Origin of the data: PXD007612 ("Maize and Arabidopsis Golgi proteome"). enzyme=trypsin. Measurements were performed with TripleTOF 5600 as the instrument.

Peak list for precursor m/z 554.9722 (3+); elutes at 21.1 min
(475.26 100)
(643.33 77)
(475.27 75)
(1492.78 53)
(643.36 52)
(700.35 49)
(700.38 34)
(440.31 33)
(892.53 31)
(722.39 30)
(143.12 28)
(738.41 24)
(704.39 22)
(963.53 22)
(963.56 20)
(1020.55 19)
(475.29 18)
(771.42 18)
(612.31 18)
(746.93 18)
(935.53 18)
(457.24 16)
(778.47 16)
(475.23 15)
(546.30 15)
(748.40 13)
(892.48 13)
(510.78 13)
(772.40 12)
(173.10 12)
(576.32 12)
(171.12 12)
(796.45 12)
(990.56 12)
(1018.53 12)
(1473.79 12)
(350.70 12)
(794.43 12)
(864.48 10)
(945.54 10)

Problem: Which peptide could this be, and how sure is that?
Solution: AVLRPPGSNAGPAPGSSK (prob. 99%)

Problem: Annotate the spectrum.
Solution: 143.12 [a2]; 350.70 [y8++]; 440.31 [b4]; 457.24 [y5-H2O]; 475.26 [y5]; 510.78 [b11++]; 546.30 [y6]; 612.31 [y14++]; 643.33 [y7]; 643.36 [b14++]; 700.35 [y8]; 738.41 [y16-NH3++]; 771.42 [y9]; 778.47 [b8]; 796.45 [y17++]; 892.48 [b9]; 935.53 [a10]; 945.54 [b10-H2O]; 963.53 [b10]; 1020.55 [b11]; 1492.78 [y16]

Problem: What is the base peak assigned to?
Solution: m/z 475.26 is identified as y5, representing the last 5 residues (PGSSK), charge 1+.

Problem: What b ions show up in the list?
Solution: b4, b8, b9, b10, b11 and b14.

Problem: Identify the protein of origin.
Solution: Uncharacterized protein (Zm00014a_011340, A0A3L6DB13, Zea mays), residues 55 to 72; the same sequence is also encoded elsewhere (other genes: 1).